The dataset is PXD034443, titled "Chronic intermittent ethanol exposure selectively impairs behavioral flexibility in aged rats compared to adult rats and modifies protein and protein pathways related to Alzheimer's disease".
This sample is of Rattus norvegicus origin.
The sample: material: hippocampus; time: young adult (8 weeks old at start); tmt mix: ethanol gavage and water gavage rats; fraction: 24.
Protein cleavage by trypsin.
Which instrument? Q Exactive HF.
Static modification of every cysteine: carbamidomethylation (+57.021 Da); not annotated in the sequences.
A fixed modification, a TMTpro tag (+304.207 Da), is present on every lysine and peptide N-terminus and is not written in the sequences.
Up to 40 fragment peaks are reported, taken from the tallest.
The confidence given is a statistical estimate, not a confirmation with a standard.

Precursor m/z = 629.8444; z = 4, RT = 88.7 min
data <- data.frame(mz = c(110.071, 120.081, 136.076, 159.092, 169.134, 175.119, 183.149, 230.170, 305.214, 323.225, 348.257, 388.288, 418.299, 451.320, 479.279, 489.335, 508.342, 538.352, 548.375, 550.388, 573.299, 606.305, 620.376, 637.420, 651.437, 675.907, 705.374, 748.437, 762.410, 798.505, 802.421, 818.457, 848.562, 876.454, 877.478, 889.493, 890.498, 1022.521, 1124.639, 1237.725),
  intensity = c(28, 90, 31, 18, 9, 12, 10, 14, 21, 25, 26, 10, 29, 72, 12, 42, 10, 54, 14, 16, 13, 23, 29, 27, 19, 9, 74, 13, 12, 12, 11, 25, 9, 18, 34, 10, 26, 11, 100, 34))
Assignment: GDEVIAVASMNYDPIVSK (prob. 0.90)
PTMs: only the fixed ones; Mass error: -0.2 ppm; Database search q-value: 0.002; From protein: Apoptosis-inducing factor 3 (Aifm3, D3ZF03); Precursor neutral mass: 2515.348 Da; Residues whose order the peaks leave open: G1-E3, V7-I15
Fragment matches: 136.076 = imm(Y), 305.214 = cleaved tag, 451.320 = y1, 538.352 = y2, 606.305 = b3, 637.420 = y3, 705.374 = b4, 818.457 = b5, 889.493 = b6